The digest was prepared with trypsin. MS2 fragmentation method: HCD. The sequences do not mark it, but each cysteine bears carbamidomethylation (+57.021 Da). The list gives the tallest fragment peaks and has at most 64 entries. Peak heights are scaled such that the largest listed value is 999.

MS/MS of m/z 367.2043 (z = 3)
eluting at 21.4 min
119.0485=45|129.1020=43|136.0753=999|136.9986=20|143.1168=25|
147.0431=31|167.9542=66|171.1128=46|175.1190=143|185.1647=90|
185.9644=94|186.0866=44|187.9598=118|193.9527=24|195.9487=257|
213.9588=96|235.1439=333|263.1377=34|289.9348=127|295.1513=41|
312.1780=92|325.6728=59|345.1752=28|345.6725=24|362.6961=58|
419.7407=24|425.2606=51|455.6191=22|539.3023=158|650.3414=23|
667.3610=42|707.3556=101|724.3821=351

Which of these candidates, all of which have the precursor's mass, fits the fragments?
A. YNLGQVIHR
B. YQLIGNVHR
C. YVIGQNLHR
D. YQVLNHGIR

C, YVIGQNLHR. How many b and y ions does each candidate match? 3 for A, 2 for B, 8 for C and 1 for D.

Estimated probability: 99%
Ions assigned:
136.0753 → imm(Y)
143.1168 → int. IG-CO
171.1128 → int. IG
175.1190 → y1
186.0866 → int. GQ
235.1439 → a2
263.1377 → b2
295.1513 → y2-NH3
312.1780 → y2
325.6728 → y5-NH3²⁺
362.6961 → y6²⁺
425.2606 → y3
539.3023 → y4
650.3414 → y5-NH3
667.3610 → y5
707.3556 → y6-NH3
724.3821 → y6